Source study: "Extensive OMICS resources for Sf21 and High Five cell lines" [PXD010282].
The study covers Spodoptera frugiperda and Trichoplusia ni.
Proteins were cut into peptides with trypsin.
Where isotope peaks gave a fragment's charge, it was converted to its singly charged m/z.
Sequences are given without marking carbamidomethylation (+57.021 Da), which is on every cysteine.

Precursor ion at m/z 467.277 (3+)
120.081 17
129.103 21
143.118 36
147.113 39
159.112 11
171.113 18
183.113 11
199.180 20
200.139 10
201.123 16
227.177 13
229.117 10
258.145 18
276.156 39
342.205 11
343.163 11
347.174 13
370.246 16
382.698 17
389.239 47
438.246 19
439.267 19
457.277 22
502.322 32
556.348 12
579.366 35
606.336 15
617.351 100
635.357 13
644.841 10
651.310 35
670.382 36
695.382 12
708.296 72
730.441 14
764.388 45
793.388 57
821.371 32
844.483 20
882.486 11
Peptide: KLQSVNIDILEK
Est. probability: 99%
Other contenders: -
Modifications: none; Share of listed intensity explained: 51%; Protein match: NADPH:adrenodoxin oxidoreductase, mitochondrial (LOC113492602, A0A7E5VCB2); Order not shown by the fragments: K1-Q3
Explained peaks: 147.113 [y1], 276.156 [y2], 389.239 [y3], 502.322 [y4], 617.351 [y5], 730.441 [y6], 844.483 [y7], 370.246 [b3], 457.277 [b4], 556.348 [b5], 670.382 [b6], 129.103 [y1-H2O], 258.145 [y2-H2O], 439.267 [b4-H2O], 199.180 [internal IL-CO], 201.123 [internal ID-CO], 227.177 [internal IL], 229.117 [internal ID], 342.205 [internal IDI], 343.163 [internal NID]